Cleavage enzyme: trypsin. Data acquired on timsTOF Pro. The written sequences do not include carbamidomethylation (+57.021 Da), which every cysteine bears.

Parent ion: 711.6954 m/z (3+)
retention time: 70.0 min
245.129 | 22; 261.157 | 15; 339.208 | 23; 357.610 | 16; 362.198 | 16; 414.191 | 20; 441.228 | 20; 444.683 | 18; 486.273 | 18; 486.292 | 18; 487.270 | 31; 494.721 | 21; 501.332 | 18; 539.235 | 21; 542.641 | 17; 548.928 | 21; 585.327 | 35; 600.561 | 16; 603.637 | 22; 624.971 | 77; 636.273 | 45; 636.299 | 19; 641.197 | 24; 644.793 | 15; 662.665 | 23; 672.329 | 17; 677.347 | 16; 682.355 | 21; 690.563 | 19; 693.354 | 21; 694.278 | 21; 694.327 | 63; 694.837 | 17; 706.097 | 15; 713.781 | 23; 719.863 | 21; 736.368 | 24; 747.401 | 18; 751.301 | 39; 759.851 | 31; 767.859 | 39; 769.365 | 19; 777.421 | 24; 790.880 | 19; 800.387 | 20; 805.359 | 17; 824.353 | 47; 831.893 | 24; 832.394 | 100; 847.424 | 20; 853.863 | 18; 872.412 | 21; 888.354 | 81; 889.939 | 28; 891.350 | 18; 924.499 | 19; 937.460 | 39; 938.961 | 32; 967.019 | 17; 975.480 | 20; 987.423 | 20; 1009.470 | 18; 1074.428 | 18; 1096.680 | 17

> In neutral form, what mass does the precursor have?
Result 2132.064 Da; calc: (m/z − 1.00728) × 3.

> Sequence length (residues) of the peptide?
Number of residues: 18.

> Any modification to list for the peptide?
Yes, the peptide is modified: oxidation on M17.

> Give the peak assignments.
ion	m/z
b2	261.157
y7 2+	444.683
y16 3+	624.971
y5	636.273
y11 2+	644.793
y17 3+	662.665
y12 2+	694.327
y6	751.301
y13 2+	767.859
y7-CH4SO	824.353
y14 2+	831.893
y7	888.354
y8	987.423

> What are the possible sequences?
FLPLQFVTLSVHDAENM(ox)R, 99%